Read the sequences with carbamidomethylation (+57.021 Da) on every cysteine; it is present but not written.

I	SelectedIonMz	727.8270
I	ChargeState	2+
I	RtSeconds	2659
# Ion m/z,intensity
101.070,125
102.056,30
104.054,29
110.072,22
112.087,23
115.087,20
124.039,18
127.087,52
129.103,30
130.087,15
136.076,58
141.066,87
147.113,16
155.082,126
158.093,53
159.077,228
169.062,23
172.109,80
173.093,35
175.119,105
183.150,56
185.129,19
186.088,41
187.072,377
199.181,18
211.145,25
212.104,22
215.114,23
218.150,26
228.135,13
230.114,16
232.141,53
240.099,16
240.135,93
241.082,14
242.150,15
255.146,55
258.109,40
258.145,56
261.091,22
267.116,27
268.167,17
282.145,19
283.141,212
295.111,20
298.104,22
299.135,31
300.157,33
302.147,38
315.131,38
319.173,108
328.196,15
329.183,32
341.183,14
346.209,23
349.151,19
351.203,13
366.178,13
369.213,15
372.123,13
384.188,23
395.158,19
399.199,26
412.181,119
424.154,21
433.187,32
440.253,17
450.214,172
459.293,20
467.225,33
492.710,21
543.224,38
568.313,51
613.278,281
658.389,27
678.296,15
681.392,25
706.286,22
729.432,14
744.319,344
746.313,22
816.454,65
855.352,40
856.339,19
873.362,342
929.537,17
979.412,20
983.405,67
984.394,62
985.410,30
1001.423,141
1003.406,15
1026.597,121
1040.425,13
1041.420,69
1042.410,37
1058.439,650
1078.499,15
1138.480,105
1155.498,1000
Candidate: GELPGQEMYMSGR
Match probability: 0.99
Calculated monoisotopic mass: 1453.6330 Da
Backbone bonds with an ion: 11 of 12
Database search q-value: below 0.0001
Protein match: 4Fe-4S ferredoxin-type domain-containing protein (HMPREF9195_02062, A0AA87TFS3)
Residues the ladder does not order: G1-E2
Assigned peaks:
imm Q	101.07
imm E	102.06
imm M	104.05
imm R-NH3	112.09
internal PG-CO	127.09
imm Y	136.08
internal PG	155.08
y1-NH3	158.09
a2	159.08
b2-H2O	169.06
y1	175.12
internal LP-CO	183.15
internal GQ	186.09
b2	187.07
internal LP	211.15
y2-NH3	215.11
internal QE-CO	230.11
y2	232.14
internal QE-H2O	240.10
internal QE	258.11
internal EM	261.09
internal MY-CO	267.12
internal LPG	268.17
b3-H2O	282.15
internal PGQ	283.14
internal MY	295.11
b3	300.16
y3-NH3	302.15
internal GQE	315.13
y3	319.17
internal PGQE	412.18
internal EMY	424.15
y4-NH3	433.19
y4	450.21
internal PGQEM	543.22
y5	613.28
internal PGQEMY	706.29
y6	744.32
y7-H2O	855.35
y7-NH3	856.34
y7	873.36
y8-H2O	983.41
y8-NH3	984.39
y8	1001.42
y9-H2O	1040.43
y9-NH3	1041.42
y9	1058.44
y10	1155.50
Looks chimeric with: GSIATPLSAAQIQAK (2+, m/z 728.41): y1 147.11, y2 218.15, b3 258.15, b4 329.18, y3 346.21, y4 459.29, y6 658.39, y7 729.43, y8 816.45, y9 929.54, y10 1026.60

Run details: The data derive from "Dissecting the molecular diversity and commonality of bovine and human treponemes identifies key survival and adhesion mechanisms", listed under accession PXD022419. Sample conditions: material: cell pellet. For digestion, trypsin was used. Tandem mass spectra were obtained on Q Exactive.